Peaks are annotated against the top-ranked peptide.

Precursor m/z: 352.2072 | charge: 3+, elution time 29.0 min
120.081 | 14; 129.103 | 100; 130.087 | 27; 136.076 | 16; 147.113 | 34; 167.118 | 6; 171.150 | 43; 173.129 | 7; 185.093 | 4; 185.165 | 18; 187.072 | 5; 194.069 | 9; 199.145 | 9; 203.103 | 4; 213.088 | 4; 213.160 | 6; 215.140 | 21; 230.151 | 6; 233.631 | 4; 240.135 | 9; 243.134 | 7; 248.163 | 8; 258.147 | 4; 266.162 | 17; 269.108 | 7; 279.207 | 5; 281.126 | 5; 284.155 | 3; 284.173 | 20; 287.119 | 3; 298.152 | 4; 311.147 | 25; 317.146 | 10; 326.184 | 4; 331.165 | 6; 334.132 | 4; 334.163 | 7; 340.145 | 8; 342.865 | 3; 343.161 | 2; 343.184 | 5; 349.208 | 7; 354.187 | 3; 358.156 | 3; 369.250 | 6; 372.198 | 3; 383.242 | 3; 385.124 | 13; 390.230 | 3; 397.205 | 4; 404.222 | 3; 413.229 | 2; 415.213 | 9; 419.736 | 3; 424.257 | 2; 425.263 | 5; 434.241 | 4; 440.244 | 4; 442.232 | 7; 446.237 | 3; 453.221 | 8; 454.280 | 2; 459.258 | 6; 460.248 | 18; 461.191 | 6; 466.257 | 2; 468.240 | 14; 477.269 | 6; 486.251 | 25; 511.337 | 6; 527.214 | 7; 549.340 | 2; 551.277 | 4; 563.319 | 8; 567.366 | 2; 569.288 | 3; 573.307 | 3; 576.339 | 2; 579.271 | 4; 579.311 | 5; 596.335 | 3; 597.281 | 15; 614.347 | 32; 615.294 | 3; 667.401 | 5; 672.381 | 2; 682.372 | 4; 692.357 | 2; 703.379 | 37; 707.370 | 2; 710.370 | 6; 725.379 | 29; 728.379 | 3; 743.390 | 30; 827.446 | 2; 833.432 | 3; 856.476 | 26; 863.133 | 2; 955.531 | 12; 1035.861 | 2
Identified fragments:
147.113 → y1
284.173 → y2
415.213 → y3
486.251 → y4
614.347 → y5
743.390 → y6
372.198 → y6^2+
856.476 → y7
199.145 → b2
129.103 → y1-H2O
130.087 → y1-NH3
266.162 → y2-H2O
397.205 → y3-H2O
468.240 → y4-H2O
725.379 → y6-H2O
419.736 → y7-H2O^2+
171.150 → a2
340.145 → internal AMH
Sequence: VVLEKAMHK
Confidence: 0.99
Modified residues: none
Precursor mass error: -0.7 ppm
Intensity explained: 46%
Bonds covered: 7 of 8
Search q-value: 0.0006
From protein: Ras and Rab interactor 2 (RIN2, Q8WYP3)
Protein's organism: Homo sapiens
Residues whose order the peaks leave open: none

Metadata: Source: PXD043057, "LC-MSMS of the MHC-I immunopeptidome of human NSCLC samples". This sample is of Homo sapiens origin. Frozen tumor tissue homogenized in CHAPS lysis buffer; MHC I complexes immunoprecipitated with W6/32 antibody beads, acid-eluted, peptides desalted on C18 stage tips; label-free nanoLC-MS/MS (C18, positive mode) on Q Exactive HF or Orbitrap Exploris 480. Sample details: material: lung tumor tissue; clinical group: non-small cell lung carcinoma; extract: MHC class I immunoprecipitation (W6/32), eluted peptides. Digestion protocol: none (no protease).